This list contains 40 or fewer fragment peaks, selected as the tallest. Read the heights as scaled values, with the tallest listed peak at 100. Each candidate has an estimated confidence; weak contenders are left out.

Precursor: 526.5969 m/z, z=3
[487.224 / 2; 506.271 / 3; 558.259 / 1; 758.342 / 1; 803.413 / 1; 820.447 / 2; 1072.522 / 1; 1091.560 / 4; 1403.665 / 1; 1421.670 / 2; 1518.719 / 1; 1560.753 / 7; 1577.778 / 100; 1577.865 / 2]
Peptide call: RSQDAAESARPYAR (prob. 90%)
Mass error: -1.1 ppm | Bond coverage: 6 of 13 | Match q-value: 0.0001 | Source protein: ATP synthase gamma chain (atpG, B8H5I1) | Species: Caulobacter vibrioides | Stretches of unproven order: S2-D4, A6-E7, S8-R10, P11-A13
Matched peaks: y_4+ at 506.271 | y_7+ at 820.447 | y_10+ at 1091.560 | y_13+ at 1421.670 | b_4+ at 487.224 | b_5+ at 558.259 | b_7+ at 758.342 | b_10+ at 1072.522 | b_13+ at 1403.665 | y_7-NH3+ at 803.413 | precursor+ at 1577.778

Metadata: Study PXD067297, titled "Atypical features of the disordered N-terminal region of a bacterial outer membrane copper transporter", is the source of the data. The sample was obtained from Caulobacter vibrioides NA1000. Proteins were cut into peptides with trypsin. The mass spectrometer was timsTOF Pro.